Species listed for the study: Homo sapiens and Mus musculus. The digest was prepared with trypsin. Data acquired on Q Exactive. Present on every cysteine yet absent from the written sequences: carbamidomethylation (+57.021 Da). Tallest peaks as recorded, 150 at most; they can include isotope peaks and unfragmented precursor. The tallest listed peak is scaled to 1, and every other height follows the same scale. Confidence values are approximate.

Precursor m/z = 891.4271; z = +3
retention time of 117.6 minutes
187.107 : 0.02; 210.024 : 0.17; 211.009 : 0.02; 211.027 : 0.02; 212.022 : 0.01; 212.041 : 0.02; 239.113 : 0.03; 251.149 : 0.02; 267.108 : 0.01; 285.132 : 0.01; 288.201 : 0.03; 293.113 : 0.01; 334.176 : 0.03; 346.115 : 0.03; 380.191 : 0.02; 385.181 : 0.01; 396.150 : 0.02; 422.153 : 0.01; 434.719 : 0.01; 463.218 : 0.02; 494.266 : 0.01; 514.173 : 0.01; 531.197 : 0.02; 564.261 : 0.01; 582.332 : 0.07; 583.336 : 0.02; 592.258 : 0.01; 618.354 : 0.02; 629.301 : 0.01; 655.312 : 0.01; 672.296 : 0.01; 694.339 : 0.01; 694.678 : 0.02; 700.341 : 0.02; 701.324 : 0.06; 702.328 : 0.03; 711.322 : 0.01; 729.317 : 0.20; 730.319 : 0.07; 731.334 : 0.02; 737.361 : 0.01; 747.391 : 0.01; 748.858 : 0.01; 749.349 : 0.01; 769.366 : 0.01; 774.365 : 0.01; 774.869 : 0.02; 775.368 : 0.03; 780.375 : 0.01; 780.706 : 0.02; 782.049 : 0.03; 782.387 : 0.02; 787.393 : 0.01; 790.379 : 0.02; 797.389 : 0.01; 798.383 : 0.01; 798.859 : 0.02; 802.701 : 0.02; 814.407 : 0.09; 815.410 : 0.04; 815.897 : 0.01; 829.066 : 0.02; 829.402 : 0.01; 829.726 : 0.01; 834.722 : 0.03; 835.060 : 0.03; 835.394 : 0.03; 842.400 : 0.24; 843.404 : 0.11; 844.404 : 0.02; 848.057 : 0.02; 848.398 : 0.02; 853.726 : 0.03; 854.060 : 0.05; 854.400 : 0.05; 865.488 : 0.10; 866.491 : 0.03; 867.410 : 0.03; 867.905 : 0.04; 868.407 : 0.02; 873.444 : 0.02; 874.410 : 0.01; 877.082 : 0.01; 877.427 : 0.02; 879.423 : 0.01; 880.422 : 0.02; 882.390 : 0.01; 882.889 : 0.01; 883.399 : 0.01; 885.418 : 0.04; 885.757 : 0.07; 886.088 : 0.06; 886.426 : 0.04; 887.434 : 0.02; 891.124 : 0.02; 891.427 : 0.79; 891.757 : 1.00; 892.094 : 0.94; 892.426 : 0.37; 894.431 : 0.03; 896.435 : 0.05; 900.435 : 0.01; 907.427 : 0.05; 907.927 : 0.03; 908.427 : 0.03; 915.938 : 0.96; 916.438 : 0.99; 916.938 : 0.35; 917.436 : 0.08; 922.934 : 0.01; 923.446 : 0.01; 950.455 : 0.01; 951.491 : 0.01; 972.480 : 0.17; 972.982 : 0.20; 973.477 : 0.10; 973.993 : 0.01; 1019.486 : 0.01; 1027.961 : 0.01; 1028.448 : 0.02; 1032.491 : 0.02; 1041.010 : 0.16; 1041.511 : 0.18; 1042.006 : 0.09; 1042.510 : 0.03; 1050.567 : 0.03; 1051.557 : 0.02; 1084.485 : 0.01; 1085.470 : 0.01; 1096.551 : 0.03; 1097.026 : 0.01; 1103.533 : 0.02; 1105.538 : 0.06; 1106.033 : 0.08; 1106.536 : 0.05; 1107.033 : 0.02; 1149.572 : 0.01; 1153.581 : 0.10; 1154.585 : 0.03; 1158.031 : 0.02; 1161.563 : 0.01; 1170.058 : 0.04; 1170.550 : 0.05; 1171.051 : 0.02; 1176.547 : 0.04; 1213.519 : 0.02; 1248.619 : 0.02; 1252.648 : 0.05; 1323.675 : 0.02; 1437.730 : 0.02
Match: LGYEEHIPGQTRDWNEELQTTR (0.99)
Modifications: none
Formula: C115H174N34O40
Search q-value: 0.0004
Explained peaks: EH-CO internal 239.113 | HI internal 251.149 | EH internal 267.108 | YE internal 293.113 | b3+ 334.176 | EHI internal 380.191 | EEH internal 396.150 | YEE internal 422.153 | b4+ 463.218 | a5+ 564.261 | b5+ 592.258 | y5+ 618.354 | PGQTRD internal 655.312 | a6+ 701.324 | a6+ isotope 702.328 | b6+ 729.317 | b6+ isotope 730.319 | y6+ 747.391 | b13++ 748.858 | y12++ 774.869 | y12++ isotope 775.368 | a7+ 814.407 | a7+ isotope 815.410 | y20+++ 834.722 | y20+++ isotope 835.060 | y20+++ 2nd isotope 835.394 | b7+ 842.400 | b7+ isotope 843.404 | b7+ 2nd isotope 844.404 | y21+++ 853.726 | y21+++ isotope 854.060 | y21+++ 2nd isotope 854.400 | y14++ 867.410 | y14++ isotope 867.905 | y14++ 2nd isotope 868.407 | p-H2O+++ 885.418 | p-NH3+++ 885.757 | p-NH3+++ isotope 886.088 | p-NH3+++ 2nd isotope 886.426 | p+++ 891.427 | p+++ isotope 891.757 | p+++ 2nd isotope 892.094 | p+++ 3rd isotope 892.426 | y15-NH3++ 907.427 | y15-NH3++ isotope 907.927 | y15-NH3++ 2nd isotope 908.427 | y15++ 915.938 | y15++ isotope 916.438 | y15++ 2nd isotope 916.938 | y15++ 3rd isotope 917.436 | y16++ 972.480 | y16++ isotope 972.982 | y16++ 2nd isotope 973.477 | b17++ 1027.961 | y17-NH3++ 1032.491 | y17++ 1041.010 | y17++ isotope 1041.511 | y17++ 2nd isotope 1042.006 | y17++ 3rd isotope 1042.510 | y18-NH3++ 1097.026 | y18++ 1105.538 | y18++ isotope 1106.033 | y18++ 2nd isotope 1106.536 | y18++ 3rd isotope 1107.033 | y19++ 1170.058 | y19++ isotope 1170.550 | y19++ 2nd isotope 1171.051 | y9+ 1176.547